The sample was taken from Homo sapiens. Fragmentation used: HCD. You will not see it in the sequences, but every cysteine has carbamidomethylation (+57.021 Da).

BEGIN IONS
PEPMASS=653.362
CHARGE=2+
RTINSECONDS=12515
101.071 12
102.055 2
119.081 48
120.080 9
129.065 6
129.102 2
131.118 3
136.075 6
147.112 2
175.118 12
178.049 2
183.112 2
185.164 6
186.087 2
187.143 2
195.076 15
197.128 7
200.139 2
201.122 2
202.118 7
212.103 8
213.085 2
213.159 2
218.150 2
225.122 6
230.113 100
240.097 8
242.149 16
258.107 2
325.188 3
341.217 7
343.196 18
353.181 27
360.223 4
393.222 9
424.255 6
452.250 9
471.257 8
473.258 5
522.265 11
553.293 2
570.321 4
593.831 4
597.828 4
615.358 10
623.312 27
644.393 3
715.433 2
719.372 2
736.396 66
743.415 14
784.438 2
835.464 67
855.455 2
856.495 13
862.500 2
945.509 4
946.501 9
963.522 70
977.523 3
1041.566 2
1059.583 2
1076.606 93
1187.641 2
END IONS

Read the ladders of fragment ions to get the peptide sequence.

Taking the precursor at m/z 653.362 with its charge of 2+, we get a neutral mass of 1304.709 Da.

y series (read from the C-terminus; start 19.018, water plus a proton):
y1 175.118: +156.100 = R
y3 393.222: +218.104 = maybe A + F; order not shown
y4 522.265: +129.043 = E
y5 623.312: +101.047 = T
y6 736.396: +113.084 = L/I
y7 835.464: +99.068 = V
y8 963.522: +128.058 = Q
y9 1076.606: +113.084 = L/I
Mass difference, last y ion to MH+: 229.11 = maybe Q + T; order not shown

b series read N-terminus first; origin at a proton (1.007):
b2 230.113: +229.106 = maybe Q + T; order not shown
b3 343.196: +113.083 = L/I
b4 471.257: +128.061 = Q
b5 570.321: +99.064 = V

The steps fix <gap 229.106>LQVLTE<gap 218.104>R, where a mass stands for residues that they leave open. L stands for leucine or isoleucine, which have the same mass.

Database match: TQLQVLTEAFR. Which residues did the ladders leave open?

TQ accounts for the 229.106 gap (calc. 229.106).
AF accounts for the 218.104 gap (calc. 218.106).
Calculated mass 1304.709 Da; observed 1304.709 Da.

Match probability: 99%
Fragment annotation: immonium Q (101.07), immonium E (102.06), immonium F (120.08), y1+ (175.12), internal VL-CO (185.16), a2+ (202.12), b2-H2O+ (212.10), b2-NH3+ (213.09), internal VL (213.16), b2+ (230.11), internal QL (242.15), b3-H2O+ (325.19), internal LQV (341.22), b3+ (343.20), y3+ (393.22), b4+ (471.26), y8-H2O++ (473.26), y4+ (522.27), b5-NH3+ (553.29), b5+ (570.32), y10-H2O++ (593.83), y5+ (623.31), y6-NH3+ (719.37), y6+ (736.40), y7+ (835.46), y8-H2O+ (945.51), y8-NH3+ (946.50), y8+ (963.52), y9-NH3+ (1059.58), y9+ (1076.61), y10-NH3+ (1187.64)